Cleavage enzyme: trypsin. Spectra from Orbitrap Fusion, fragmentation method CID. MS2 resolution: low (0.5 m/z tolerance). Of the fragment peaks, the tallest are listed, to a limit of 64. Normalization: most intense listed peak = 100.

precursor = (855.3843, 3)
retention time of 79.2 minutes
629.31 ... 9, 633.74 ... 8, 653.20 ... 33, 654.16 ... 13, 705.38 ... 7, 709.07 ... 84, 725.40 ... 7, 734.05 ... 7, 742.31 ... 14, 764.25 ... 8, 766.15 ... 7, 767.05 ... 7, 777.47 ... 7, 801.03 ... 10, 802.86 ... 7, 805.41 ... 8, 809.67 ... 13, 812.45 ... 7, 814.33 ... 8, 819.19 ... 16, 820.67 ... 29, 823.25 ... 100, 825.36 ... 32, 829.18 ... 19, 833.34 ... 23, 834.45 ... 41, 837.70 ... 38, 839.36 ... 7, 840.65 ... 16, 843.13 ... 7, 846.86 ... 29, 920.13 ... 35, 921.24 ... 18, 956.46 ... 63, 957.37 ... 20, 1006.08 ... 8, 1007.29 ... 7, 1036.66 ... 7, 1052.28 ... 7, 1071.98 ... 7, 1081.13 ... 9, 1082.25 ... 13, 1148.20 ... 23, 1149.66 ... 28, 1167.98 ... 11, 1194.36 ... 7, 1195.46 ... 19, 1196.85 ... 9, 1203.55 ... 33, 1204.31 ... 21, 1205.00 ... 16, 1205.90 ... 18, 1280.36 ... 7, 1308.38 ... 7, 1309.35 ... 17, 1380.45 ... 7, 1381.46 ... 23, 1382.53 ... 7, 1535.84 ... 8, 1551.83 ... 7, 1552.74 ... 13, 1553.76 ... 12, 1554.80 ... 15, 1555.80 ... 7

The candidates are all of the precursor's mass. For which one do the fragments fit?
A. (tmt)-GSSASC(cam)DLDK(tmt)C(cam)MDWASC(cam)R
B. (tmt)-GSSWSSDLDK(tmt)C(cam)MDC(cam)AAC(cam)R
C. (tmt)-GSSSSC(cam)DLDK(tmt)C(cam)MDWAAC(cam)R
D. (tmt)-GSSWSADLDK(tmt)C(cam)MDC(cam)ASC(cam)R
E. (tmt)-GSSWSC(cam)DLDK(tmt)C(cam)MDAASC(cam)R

Chosen: D ((tmt)-GSSWSADLDK(tmt)C(cam)MDC(cam)ASC(cam)R).

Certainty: 99%
Marked peaks:
m/z 653.20: y5
m/z 709.07: y9(2+)
m/z 766.15: y10(2+)
m/z 823.25: y11(2+)
m/z 1052.28: y15(2+)
m/z 734.05: b5
m/z 920.13: b7
m/z 1148.20: b9
m/z 833.34: b11(2+)
m/z 956.46: b13(2+)
m/z 1071.98: b15(2+)
m/z 1195.46: b17(2+)
m/z 654.16: y5+i
m/z 921.24: b7+i